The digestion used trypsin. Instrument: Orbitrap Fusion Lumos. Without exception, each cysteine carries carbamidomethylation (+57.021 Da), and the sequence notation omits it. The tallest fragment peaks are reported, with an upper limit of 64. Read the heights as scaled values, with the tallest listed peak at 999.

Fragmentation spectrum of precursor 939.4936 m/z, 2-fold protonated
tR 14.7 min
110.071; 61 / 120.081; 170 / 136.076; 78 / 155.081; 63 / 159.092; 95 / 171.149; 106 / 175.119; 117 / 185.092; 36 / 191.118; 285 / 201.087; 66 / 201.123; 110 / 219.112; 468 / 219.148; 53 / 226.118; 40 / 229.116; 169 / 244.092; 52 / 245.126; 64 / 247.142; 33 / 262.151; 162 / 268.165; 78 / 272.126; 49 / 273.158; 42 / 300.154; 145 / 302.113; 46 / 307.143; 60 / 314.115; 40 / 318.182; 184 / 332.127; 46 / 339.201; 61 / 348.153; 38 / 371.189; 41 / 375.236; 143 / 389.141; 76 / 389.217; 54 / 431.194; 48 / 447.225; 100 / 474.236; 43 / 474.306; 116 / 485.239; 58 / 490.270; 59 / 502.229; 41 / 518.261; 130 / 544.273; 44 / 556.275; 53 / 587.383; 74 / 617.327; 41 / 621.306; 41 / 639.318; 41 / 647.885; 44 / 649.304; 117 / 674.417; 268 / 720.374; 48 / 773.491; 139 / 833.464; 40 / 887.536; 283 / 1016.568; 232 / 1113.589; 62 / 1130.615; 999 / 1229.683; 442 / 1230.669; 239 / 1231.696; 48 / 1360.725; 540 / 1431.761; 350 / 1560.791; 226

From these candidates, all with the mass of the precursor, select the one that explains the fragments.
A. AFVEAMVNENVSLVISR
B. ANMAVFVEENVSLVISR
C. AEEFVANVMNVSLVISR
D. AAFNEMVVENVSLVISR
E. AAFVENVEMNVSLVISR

A = AFVEAMVNENVSLVISR. b and y ions matched to peaks: 19 for A, 9 for B, 10 for C, 9 for D and 11 for E.

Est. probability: 0.99
Fragment assignments: 175.119 [y1 +R] | 262.151 [y2 +S] | 375.236 [y3 +I] | 474.306 [y4 +V] | 587.383 [y5 +L] | 674.417 [y6 +S] | 773.491 [y7 +V] | 887.536 [y8 +N] | 1016.568 [y9 +E] | 1130.615 [y10 +N] | 1229.683 [y11 +V] | 1360.725 [y12 +M] | 1431.761 [y13 +A] | 1560.791 [y14 +E] | 219.112 [b2 +AF] | 318.182 [b3 +V] | 447.225 [b4 +E] | 518.261 [b5 +A] | 649.304 [b6 +M] | 245.126 [y2-17] | 1113.589 [y10-17] | 191.118 [a2] | 490.270 [a5] | 621.306 [a6] | 201.087 [internal EA] | 201.123 [internal SL] | 219.148 [internal FV-28] | 229.116 [internal VE] | 244.092 [internal NE] | 247.142 [internal FV] | 300.154 [internal VEA] | 314.115 [internal EAM-18] | 332.127 [internal EAM] | 431.194 [internal VEAM] | 120.081 [immonium F]